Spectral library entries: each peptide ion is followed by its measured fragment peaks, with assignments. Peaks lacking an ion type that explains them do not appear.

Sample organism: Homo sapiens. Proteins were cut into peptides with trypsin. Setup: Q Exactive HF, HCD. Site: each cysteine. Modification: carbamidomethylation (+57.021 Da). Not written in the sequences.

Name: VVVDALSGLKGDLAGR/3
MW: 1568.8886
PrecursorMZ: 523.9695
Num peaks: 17
171.149 999 a2
175.119 98 y1
199.145 422 b2
201.123 88 int. LS
215.101 147 int. VD
286.139 277 int. VDA
416.261 137 y4
487.274 184 y10^2+
543.818 117 y11^2+
579.337 192 y12^2+
588.309 237 y6
636.848 260 y13^2+
686.384 472 y14^2+
689.397 89 b15-18^2+
716.404 181 y7
886.512 169 y9
973.544 308 y10
Probability correct: 99%

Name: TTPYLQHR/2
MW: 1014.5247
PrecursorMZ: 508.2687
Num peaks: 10
110.071 321 immonium H
136.076 274 immonium Y
175.106 201 a2
175.121 999 y1
203.103 255 b2
407.222 834 y6^2+
440.237 185 y3
553.321 539 y4
716.385 491 y5
813.438 946 y6
Probability correct: 99%

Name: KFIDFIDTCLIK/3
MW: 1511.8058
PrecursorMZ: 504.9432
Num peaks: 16
120.081 999 immonium F
129.102 512 y1-18
130.086 209 y1-17
133.043 149 immonium C(cam)
147.113 346 y1
260.197 271 y2
376.186 251 int. FID
377.112 286 int. DTC
389.252 167 b3
486.274 169 b4-18
490.196 165 int. IDTC
533.309 223 y4
634.359 248 y5
651.350 716 b5
731.378 168 y6-18
749.385 873 y6
Probability correct: 99%

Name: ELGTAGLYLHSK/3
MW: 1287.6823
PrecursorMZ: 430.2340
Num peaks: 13
110.072 543 immonium H
129.102 740 y1-18
130.086 262 y1-17
136.076 999 immonium Y
147.113 444 y1
215.139 683 a2
225.123 432 b2-18
234.145 350 y2
371.203 520 y3
484.290 422 y4
647.351 832 y5
817.457 361 y7
888.493 266 y8
Probability correct: 99%